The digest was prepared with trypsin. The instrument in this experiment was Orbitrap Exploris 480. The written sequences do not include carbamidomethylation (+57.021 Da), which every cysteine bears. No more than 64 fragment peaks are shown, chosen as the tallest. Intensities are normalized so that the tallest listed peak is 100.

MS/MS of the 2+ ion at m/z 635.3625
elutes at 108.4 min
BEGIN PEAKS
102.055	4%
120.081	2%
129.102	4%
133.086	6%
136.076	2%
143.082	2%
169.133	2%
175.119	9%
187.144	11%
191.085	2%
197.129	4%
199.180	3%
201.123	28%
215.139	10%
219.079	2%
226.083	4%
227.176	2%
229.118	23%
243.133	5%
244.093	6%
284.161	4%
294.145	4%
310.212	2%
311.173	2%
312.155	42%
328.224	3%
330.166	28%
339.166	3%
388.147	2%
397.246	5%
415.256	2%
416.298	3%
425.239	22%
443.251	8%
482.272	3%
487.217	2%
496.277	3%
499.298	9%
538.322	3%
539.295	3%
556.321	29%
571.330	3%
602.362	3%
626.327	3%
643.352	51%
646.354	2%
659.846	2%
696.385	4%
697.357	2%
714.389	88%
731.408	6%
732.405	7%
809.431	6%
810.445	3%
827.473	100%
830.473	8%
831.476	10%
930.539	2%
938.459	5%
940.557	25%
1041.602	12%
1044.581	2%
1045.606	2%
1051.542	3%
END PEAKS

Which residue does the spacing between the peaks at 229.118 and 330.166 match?
The match is threonine (T): gap 101.048, residue mass 101.048.

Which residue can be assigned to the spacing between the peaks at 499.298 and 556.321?
The step is 57.023; glycine (G) has residue mass 57.021 and matches it.

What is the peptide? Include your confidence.
DLTILASGPNLR
Confidence: 99%

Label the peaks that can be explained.
175.119 is y1; 499.298 is y4; 556.321 is y5; 643.352 is y6; 827.473 is y8; 940.557 is y9; 1041.602 is y10; 229.118 is b2; 330.166 is b3; 443.251 is b4; 482.272 is y4-NH3; 539.295 is y5-NH3; 626.327 is y6-NH3; 697.357 is y7-NH3; 810.445 is y8-NH3; 312.155 is b3-H2O; 425.239 is b4-H2O; 538.322 is b5-H2O; 696.385 is b7-H2O; 201.123 is a2; 415.256 is a4; 187.144 is int LT-CO; 197.129 is int LT-H2O; 199.180 is int IL-CO; 215.139 is int LT; 227.176 is int IL; 310.212 is int LTI-H2O; 328.224 is int LTI
Likely co-fragmented peptide: ENLEVSGENVVEADLKR, 3+, precursor 634.32. Ions: 244.093 is b2; 416.298 is y3; 602.362 is y5; 731.408 is y6; 830.473 is y7